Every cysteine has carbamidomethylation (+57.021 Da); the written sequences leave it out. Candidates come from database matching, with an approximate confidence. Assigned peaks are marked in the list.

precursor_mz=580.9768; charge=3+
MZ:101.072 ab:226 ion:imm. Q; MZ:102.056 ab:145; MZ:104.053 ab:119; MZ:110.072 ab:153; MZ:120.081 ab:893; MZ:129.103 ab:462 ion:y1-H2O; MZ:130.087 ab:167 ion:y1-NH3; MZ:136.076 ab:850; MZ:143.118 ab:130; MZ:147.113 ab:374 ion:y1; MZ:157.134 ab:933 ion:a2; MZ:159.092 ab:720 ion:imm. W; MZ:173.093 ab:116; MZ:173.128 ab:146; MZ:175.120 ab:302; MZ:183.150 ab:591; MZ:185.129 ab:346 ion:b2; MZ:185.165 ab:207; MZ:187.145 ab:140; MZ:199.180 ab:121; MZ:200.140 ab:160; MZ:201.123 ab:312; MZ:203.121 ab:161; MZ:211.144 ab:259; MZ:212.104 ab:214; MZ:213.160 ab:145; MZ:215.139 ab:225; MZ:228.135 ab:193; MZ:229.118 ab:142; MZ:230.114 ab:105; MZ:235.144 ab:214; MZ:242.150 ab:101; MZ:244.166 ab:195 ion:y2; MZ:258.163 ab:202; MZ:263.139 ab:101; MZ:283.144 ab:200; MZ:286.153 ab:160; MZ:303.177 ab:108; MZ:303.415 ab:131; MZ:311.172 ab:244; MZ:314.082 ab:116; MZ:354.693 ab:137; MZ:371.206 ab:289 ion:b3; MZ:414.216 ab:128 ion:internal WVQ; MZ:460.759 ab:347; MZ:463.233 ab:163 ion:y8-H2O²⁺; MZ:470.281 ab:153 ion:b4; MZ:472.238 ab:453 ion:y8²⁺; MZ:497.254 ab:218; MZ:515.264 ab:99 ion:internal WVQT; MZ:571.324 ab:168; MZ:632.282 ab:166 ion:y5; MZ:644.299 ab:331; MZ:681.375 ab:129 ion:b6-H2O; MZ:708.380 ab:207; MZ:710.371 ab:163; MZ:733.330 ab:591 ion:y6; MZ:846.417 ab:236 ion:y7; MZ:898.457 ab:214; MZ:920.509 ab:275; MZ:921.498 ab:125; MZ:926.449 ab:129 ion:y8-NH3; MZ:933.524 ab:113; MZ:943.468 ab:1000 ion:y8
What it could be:
1. AIWVQTVPLTCNNPK - 99%
Molecular formula: C78H125N21O22S | Taxon: Mus musculus | Specificity: one end was not made by the enzyme | Order not shown by the fragments: A1-I2, Q5-V7, C11-N13

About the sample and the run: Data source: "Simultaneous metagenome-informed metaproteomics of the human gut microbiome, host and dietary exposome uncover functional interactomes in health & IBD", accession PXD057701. Species listed for the study: Homo sapiens and Mus musculus. Digestion: trypsin. Fragmented using HCD.